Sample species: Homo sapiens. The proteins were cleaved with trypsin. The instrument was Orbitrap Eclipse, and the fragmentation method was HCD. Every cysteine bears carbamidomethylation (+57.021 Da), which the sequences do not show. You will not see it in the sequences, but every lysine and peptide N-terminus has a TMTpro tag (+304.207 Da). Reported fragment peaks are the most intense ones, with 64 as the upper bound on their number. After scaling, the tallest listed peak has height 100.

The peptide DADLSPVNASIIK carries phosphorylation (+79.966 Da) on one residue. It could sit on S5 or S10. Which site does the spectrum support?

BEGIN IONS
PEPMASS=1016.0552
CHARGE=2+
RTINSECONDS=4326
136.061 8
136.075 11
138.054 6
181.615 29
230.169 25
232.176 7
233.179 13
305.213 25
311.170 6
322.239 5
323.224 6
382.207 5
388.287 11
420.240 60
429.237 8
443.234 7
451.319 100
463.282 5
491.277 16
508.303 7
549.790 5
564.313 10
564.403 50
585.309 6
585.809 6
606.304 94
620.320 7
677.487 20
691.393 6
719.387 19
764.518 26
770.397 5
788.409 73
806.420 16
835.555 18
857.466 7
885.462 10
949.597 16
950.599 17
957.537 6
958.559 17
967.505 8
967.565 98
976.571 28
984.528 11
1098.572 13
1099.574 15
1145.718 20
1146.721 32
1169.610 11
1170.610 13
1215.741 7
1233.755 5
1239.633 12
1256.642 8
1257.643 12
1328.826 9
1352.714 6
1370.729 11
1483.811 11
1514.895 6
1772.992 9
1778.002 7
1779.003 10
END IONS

The peptide is DADLS[Phospho]PVNASIIK; the site is S5. Agreement with y(4) at 764.518, y(5) at 835.555 and y(8) at 1145.718 is found for S5 but not for S10.

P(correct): 99%
Ion assignments: y(1) at 451.319 | b(3) at 606.304 | b(5)-H3PO4 at 788.409 | b(1) at 420.240 | y(2) at 564.403 | y(4) at 764.518 | tag ion at 305.213 | y(3) at 677.487 | y(8) at 1145.718 | b(4) at 719.387 | y(5) at 835.555 | y(6) isotope at 950.599 | b(2) at 491.277 | y(6) at 949.597 | b(8)-H3PO4 isotope at 1099.574 | b(9)-H3PO4 isotope at 1170.610 | b(8)-H3PO4 at 1098.572 | b(10)-H3PO4 isotope at 1257.643 | b(7)-H3PO4 at 984.528 | b(9)-H3PO4 at 1169.610 | b(6)-H3PO4 at 885.462 | b(10)-H3PO4 at 1256.642 | int PVN at 311.170 | a(4) at 691.393 | a(2) at 463.282 | int PVNA at 382.207